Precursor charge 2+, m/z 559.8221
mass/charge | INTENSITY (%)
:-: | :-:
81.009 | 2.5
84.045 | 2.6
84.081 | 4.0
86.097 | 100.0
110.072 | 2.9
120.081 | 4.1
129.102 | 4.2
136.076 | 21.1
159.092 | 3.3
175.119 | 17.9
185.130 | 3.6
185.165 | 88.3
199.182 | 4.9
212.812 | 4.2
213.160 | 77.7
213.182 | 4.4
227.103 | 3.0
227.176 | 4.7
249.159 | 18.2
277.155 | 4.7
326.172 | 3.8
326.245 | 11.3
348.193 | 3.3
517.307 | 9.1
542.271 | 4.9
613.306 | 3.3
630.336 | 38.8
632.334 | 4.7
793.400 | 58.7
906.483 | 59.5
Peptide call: VLLYAPTWR
Reliability: 0.55
Other possibilities: IVLYAPTWR (confidence 0.20)
The evidence is split between these peptides.
Precursor neutral mass: 1117.630 Da
Annotated peaks under the best match:
ion	m/z
imm. L/I	86.10
imm. Y	136.08
imm. W	159.09
y1	175.12
a2	185.17
internal LL-CO	199.18
b2	213.16
internal LL	227.18
internal LY-CO	249.16
internal LY	277.16
b3	326.25
internal LYA	348.19
y4-NH3	542.27
y5-NH3	613.31
y5	630.34
y6	793.40
y7	906.48

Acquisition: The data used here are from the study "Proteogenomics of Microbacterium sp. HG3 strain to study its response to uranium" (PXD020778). The sample under study is from Microbacterium sp. Sample details: strain: HG3. Digestion of the proteins employed trypsin. Source instrument: Q Exactive HF.